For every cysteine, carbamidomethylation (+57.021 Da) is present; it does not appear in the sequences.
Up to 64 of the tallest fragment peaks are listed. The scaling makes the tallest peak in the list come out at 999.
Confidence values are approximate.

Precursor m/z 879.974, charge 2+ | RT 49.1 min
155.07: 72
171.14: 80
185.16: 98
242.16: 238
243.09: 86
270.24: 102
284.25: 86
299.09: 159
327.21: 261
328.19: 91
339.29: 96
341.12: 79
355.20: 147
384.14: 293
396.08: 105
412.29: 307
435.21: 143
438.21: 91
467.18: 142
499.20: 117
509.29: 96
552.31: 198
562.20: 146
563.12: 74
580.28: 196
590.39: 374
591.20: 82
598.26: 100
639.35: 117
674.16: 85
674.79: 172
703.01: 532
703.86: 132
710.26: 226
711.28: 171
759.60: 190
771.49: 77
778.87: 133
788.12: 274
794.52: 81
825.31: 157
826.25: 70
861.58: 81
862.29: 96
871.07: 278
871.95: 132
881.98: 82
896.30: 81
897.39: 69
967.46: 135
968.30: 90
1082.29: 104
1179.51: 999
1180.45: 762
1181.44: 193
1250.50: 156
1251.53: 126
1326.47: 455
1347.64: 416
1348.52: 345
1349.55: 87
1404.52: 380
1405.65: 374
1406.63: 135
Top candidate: LAGLGPAPDAADGGLAGAVR(+10.01)
ID confidence: 0.99
Matched intensity: 67%
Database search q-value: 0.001
Order not shown by the fragments: L1-A2, G13-A18, V19-R20
Marked peaks:
  185.16 y1 or b2
  242.16 b3
  284.25 y2
  327.21 a4
  355.20 y3 or b4
  384.14 a5
  412.29 y4 or b5
  509.29 b6
  552.31 a7
  562.20 b7-H2O
  580.28 b7
  590.39 y13^2
  703.01 y16^2
  710.26 y8
  759.60 y17^2
  788.12 y18^2
  825.31 y9
  826.25 y9 13C
  871.07 p-H2O^2
  896.30 y10
  967.46 y11
  968.30 y11 13C
  1082.29 y12
  1179.51 y13
  1180.45 y13 13C
  1250.50 y14
  1251.53 y14 13C
  1347.64 y15
  1348.52 y15 13C
  1404.52 y16
  1405.65 y16 13C

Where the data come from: organism=Sus scrofa domesticus. Conditions of this sample: material: articular cartilage explant; medium: SILAC DMEM with 10% dialyzed FBS, heavy arginine and lysine. Proteolysis: trypsin. For these measurements the instrument was Orbitrap Fusion Lumos and fragmentation was done by HCD. Fragments were measured at unit resolution, so match them within 0.5 m/z.